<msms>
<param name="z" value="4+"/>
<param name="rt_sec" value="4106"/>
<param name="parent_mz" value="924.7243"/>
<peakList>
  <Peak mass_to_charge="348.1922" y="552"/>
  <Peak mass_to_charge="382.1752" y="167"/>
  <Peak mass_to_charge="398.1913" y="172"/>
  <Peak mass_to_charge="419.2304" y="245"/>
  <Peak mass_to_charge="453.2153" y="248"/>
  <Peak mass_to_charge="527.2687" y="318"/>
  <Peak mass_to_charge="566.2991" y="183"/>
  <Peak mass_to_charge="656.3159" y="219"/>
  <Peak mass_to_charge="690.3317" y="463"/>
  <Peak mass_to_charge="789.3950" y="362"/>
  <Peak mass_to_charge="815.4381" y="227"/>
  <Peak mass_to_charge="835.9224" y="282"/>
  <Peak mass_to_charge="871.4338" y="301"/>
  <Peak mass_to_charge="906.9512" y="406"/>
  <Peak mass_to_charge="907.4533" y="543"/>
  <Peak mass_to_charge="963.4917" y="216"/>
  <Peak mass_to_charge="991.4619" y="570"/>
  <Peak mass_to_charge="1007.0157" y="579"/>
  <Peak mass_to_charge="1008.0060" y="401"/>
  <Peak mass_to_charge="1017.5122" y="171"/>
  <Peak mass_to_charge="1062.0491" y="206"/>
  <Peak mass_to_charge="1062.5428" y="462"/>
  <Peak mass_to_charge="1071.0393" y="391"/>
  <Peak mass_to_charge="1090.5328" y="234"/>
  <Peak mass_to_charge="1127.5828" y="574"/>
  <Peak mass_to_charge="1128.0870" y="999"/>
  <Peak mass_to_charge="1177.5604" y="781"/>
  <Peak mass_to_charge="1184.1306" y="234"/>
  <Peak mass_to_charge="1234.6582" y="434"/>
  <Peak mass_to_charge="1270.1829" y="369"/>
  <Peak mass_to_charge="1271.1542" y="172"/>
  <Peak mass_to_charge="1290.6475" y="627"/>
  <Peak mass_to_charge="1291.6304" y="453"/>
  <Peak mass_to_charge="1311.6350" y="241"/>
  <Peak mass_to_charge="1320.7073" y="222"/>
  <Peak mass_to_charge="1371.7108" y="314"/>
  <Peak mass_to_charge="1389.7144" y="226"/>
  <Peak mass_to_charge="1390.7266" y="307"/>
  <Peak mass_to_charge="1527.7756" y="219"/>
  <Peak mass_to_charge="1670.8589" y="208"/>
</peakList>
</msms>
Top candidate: YALAFSSGSATTATILQSLAAGSHVISVSDVYGGTHR - secure
Mods: none; Precursor mass error: +2.4 ppm; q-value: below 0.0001; Protein match: cystathionine gamma-lyase (FUG_LOCUS257701, A0A2H3GAB9); Position in protein: 89-125; Taxon: Gibberella zeae; Neutral mass: 3694.868 Da; Residues whose order the peaks leave open: Y1-L3, S6-T11, G22-H24, S29-D30, G33-R37
Assigned peaks: 527.2687 y_5 | 690.3317 y_6 | 789.3950 y_7 | 991.4619 y_9 | 1090.5328 y_10 | 1177.5604 y_11 | 1290.6475 y_12 | 1389.7144 y_13 | 835.9224 y_16²⁺ | 871.4338 y_17²⁺ | 906.9512 y_18²⁺ | 963.4917 y_19²⁺ | 1007.0157 y_20²⁺ | 1071.0393 y_21²⁺ | 1127.5828 y_22²⁺ | 1184.1306 y_23²⁺ | 1234.6582 y_24²⁺ | 1270.1829 y_25²⁺ | 1320.7073 y_26²⁺ | 348.1922 b_3 | 419.2304 b_4 | 566.2991 b_5 | 453.2153 y_4-NH3 | 1371.7108 y_13-H2O | 1062.0491 y_21-H2O²⁺ | 1062.5428 y_21-NH3²⁺ | 1311.6350 b_14-H2O | 907.4533 y_18²⁺ 13C | 1128.0870 y_22²⁺ 13C | 1390.7266 y_13 13C

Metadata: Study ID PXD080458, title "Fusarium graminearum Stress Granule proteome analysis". Source species: Fusarium graminearum. Sample conditions: extract: stress granule-enriched fraction. Protein digestion was performed with trypsin. The instrument was Q Exactive.